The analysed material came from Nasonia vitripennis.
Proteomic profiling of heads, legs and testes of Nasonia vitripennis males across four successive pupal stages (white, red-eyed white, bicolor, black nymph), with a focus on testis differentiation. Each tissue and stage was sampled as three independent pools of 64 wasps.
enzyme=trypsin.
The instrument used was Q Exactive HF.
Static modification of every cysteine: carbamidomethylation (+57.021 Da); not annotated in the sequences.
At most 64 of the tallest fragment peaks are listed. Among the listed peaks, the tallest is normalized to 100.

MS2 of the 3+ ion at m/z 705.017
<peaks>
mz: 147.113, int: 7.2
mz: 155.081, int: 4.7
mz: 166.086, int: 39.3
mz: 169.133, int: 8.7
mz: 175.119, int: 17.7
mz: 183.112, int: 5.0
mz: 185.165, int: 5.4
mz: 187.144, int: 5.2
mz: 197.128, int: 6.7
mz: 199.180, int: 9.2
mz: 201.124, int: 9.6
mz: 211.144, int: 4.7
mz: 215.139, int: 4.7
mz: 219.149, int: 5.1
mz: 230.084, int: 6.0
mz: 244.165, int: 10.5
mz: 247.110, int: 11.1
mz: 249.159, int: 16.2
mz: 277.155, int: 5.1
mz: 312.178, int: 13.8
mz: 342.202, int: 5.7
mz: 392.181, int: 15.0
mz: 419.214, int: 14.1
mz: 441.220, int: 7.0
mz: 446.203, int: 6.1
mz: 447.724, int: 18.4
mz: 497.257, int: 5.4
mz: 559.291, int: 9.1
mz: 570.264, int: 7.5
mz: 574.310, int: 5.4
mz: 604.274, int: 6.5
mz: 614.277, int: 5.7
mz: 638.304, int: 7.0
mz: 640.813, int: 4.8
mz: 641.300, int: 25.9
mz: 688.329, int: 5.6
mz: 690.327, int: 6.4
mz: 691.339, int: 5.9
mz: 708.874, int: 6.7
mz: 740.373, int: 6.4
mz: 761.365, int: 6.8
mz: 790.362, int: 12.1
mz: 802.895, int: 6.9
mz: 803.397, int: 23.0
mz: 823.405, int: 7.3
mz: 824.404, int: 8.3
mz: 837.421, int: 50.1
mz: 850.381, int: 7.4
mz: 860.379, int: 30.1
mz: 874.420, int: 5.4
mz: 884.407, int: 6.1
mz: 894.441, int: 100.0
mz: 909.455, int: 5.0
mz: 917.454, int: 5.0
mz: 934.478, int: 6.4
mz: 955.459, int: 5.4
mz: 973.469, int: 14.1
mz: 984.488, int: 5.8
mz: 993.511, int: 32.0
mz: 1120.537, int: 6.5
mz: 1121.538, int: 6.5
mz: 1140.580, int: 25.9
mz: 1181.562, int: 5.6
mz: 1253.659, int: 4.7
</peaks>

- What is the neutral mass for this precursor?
  2112.029 Da, from (m/z − 1.00728) × 3.

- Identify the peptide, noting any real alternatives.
  VM(+15.99)AGALEGDIFVGPVAEEHR - 0.99

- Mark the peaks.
  y8	894.441
y7	837.421
y9	993.511
b9	860.379
y5	641.300
y10	1140.580
y8^2	447.724
y1	175.119
y7^2	419.214
b10	973.469
y2	312.178
b2	247.110
b6	559.291
internal PV-CO	169.133
y4	570.264
y3	441.220
internal PV	197.128
b11	1120.537
b11 isotope	1121.538
y6	740.373
b5	446.203
b7	688.329
y9^2	497.257
b10-H2O	955.459
b2-CH4SO	183.112
internal GP	155.081
y11	1253.659

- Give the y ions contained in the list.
  y1, y2, y3, y4, y5, y6, y7, y8, y9, y10 and y11.

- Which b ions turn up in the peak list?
  b2, b5, b6, b7, b9, b10 and b11.

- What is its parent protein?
  Uncharacterized protein (A0A7M7QCR8), residues 59 to 78; it is shared, with other genes numbering 3.

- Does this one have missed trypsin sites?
  Zero.